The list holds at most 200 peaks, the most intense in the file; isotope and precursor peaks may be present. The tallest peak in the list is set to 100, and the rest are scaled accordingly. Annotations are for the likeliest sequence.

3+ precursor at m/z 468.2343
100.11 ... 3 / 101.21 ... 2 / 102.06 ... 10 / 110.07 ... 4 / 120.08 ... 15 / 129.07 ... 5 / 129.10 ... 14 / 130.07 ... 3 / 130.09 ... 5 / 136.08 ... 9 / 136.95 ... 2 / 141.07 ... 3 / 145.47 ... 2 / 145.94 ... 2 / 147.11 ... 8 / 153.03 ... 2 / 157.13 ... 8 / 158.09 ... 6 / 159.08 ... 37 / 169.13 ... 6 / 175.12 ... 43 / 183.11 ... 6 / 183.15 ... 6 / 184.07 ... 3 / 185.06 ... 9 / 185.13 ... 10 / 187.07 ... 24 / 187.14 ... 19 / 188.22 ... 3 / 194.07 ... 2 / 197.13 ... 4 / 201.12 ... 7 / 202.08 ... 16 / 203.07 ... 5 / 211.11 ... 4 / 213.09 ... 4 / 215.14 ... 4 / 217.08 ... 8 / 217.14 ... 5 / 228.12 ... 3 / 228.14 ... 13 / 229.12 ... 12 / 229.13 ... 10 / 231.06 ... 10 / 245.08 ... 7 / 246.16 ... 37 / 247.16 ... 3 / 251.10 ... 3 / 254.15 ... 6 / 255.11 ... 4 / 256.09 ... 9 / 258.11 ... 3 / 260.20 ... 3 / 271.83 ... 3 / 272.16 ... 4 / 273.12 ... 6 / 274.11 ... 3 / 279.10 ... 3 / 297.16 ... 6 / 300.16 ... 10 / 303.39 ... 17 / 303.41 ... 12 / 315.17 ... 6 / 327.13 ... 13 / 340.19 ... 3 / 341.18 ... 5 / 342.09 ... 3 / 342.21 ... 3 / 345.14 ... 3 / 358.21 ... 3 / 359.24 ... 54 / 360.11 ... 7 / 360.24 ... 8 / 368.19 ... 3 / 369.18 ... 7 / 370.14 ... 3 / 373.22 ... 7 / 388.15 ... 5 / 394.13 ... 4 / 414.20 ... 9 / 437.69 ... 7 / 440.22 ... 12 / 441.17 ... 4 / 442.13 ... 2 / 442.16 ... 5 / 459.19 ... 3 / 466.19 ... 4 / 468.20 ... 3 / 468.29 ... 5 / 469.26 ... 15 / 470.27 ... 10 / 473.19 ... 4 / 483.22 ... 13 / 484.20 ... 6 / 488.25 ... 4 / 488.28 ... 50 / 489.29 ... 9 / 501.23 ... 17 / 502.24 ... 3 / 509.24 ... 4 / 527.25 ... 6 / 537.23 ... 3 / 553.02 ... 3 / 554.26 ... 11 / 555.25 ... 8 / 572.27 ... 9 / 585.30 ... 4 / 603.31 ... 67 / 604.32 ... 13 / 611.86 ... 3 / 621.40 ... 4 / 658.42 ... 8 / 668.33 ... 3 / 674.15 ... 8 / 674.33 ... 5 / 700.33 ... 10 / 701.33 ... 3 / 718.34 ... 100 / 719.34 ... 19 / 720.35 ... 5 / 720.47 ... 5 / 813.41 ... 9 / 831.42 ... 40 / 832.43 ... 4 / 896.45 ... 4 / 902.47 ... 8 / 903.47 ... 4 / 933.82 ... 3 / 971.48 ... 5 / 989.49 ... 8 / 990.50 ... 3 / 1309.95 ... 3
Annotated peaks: 175.12 [y1], 246.16 [y2], 359.24 [y3], 488.28 [y4], 603.31 [y5], 718.34 [y6], 831.42 [y7], 902.47 [y8], 989.49 [y9], 187.07 [b2], 300.16 [b3], 414.20 [b4], 501.23 [b5], 572.27 [b6], 158.09 [y1-NH3], 229.13 [y2-NH3], 342.21 [y3-NH3], 470.27 [y4-H2O], 585.30 [y5-H2O], 700.33 [y6-H2O], 813.41 [y7-H2O], 971.48 [y9-H2O], 483.22 [b5-H2O], 484.20 [b5-NH3], 554.26 [b6-H2O], 555.25 [b6-NH3], 668.33 [b7-NH3], 159.08 [a2], 272.16 [a3], 157.13 [internal AL-CO], 184.07 [internal NS-H2O], 185.13 [internal AL], 201.12 [internal LD-CO], 202.08 [internal NS], 203.07 [internal DD-CO], 217.08 [internal DE-CO], 228.14 [internal LN], 229.12 [internal LD], 231.06 [internal DD], 245.08 [internal DE], 255.11 [internal NSA-H2O], 273.12 [internal NSA], 297.16 [internal LNS-H2O], 315.17 [internal LNS], 342.09 [internal DDE-H2O], 360.11 [internal DDE], 473.19 [internal LDDE], 102.06 [imm. E], 247.16 [y2 M+1], 360.24 [y3 M+1], 489.29 [y4 M+1], 502.24 [b5 M+1], 604.32 [y5 M+1], 701.33 [y6-H2O M+1], 719.34 [y6 M+1], 720.35 [y6 M+2], 832.43 [y7 M+1], 903.47 [y8 M+1], 990.50 [y9 M+1]
Proposed sequence: DALNSALDDELAR
P(correct): 0.99
Modifications: none
Calculated monoisotopic mass: 1401.6736 Da
Error: +5.3 ppm
Cleavages seen: 11 of 12
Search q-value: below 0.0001
Protein: Pyruvate dehydrogenase E1 component subunit beta, mitochondrial (Pdhb, Q7K5K3)
Position in protein: 33-45
Species: Drosophila melanogaster
Measured neutral mass: 1401.681 Da
Order not shown by the fragments: D1-A2

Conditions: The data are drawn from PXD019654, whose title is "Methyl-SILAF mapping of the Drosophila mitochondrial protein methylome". The sample was prepared from Drosophila melanogaster. The digest was prepared with trypsin. MS/MS fragmentation: HCD.